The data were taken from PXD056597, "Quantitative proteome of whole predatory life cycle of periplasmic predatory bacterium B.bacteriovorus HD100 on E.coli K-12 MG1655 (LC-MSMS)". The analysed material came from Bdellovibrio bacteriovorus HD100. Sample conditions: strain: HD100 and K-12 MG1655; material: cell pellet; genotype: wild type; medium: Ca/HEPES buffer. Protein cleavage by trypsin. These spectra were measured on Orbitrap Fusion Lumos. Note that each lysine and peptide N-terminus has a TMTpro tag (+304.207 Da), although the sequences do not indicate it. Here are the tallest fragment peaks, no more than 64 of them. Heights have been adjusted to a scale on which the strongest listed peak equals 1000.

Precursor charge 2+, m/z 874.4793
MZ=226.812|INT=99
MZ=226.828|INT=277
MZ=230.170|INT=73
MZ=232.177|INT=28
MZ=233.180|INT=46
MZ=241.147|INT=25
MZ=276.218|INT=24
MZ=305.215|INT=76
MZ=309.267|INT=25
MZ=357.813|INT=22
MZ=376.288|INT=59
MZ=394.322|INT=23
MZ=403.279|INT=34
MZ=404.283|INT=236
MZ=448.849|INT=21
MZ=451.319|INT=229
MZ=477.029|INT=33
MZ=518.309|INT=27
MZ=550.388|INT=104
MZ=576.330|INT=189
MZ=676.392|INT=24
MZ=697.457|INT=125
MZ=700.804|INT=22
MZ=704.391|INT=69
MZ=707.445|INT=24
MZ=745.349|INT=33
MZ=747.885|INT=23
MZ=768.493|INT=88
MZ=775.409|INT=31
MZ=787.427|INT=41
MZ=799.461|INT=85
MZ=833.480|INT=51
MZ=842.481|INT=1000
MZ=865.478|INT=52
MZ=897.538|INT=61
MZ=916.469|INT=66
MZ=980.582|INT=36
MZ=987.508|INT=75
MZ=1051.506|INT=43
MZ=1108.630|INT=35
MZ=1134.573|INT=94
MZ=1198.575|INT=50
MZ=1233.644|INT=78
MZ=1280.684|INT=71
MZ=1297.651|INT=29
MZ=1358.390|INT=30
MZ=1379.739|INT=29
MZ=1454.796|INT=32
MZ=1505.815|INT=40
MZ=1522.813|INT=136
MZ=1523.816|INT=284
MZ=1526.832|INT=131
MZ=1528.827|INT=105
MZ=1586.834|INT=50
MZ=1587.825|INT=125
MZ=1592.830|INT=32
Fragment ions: y1 at 451.319 | y2 at 550.388 | y3 at 697.457 | y4 at 768.493 | y5 at 897.538 | b1 at 404.283 | b3 at 576.330 | b4 at 704.391 | b7 at 1051.506 | b8 at 1198.575 | b9 at 1297.651 | y7-CH4SO at 1108.630 | y9-CH4SO at 1280.684 | b5-CH4SO at 787.427 | b6-CH4SO at 916.469 | b7-CH4SO at 987.508 | b8-CH4SO at 1134.573 | b9-CH4SO at 1233.644 | a1 at 376.288 | a4 at 676.392 | parent-CH4SO++ at 842.481 | parent-H2O++ at 865.478 | tag ion at 305.215
Proposed sequence: VGDQM(ox)EAFVK
Probability correct: 0.99
Modifications: oxidation on M5 | Monoisotopic mass: 1746.9472 Da | Precursor error: -1.8 ppm | Precursor neutral mass: 1746.944 Da